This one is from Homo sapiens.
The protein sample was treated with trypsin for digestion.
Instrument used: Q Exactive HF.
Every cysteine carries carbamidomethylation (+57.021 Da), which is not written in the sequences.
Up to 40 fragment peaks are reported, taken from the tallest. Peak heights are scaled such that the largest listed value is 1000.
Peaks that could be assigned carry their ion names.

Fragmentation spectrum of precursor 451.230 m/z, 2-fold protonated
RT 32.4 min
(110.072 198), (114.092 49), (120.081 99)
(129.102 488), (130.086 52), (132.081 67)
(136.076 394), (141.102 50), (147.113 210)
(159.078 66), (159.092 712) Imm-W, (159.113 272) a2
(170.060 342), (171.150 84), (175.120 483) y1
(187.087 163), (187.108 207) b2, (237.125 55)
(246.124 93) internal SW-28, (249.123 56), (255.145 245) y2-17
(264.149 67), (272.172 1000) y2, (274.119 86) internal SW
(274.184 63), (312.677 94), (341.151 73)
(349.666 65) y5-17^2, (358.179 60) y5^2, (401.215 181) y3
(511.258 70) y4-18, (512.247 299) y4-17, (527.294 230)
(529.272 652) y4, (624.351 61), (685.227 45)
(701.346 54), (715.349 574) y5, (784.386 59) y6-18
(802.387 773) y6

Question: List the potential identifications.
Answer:
  VSWQEPR (secure)

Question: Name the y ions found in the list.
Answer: y1, y2, y3, y4, y5 and y6.

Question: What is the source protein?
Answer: Integrin beta-4 (ITGB4, P16144), residues 1546 to 1552.

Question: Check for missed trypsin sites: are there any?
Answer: No missed sites.

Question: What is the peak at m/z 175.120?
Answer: The peak at m/z 175.120 is assigned to y1, which represents the last residue (R), charge 1+.